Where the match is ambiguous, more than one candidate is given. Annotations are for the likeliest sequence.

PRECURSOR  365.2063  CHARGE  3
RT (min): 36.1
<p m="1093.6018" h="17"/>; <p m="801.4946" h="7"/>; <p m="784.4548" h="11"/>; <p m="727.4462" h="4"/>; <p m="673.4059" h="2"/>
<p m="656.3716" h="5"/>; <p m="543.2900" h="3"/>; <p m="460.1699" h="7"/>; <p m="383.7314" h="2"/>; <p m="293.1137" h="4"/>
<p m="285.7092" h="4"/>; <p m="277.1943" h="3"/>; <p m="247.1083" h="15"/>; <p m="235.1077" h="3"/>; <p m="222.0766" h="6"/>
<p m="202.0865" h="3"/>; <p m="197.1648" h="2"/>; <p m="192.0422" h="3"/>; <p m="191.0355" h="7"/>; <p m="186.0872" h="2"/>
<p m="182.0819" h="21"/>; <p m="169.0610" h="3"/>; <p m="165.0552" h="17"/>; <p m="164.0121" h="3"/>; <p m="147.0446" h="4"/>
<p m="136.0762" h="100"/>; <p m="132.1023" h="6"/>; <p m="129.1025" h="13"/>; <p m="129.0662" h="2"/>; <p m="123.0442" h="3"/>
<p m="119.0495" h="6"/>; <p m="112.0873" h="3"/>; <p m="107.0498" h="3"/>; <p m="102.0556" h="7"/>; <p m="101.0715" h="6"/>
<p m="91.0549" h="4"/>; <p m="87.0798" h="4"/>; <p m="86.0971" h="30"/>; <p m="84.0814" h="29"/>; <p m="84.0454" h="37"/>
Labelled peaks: 182.0819 -> y1 +Y | 727.4462 -> b6 | 784.4548 -> b7 +G | 293.1137 -> y2-NH3 | 383.7314 -> b7-H2O++ | 1093.6018 -> parent | 186.0872 -> internal GQ | 84.0454 -> immonium E-H2O | 84.0814 -> immonium K-NH3 | 86.0971 -> immonium L/I | 101.0715 -> immonium Q | 102.0556 -> immonium E | 112.0873 -> immonium R-NH3 | 136.0762 -> immonium Y
ID: KIRSIEGQY
Confidence: 0.90
Competing matches: none
Modifications: none | Calculated mass: 1092.5928 Da | Intensity explained: 67% | Backbone bonds with an ion: 3 of 8 | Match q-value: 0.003 | Taxon: Homo sapiens | Observed mass: 1092.597 Da | Order not fixed by the main ion series: K1-E6

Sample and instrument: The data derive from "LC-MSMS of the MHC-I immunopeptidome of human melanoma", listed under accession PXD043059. The sample was obtained from Homo sapiens. Sample conditions: extract: MHC class I immunoprecipitated peptides. The analysis was done without digesting the sample with a protease. Data acquired on orbitrap.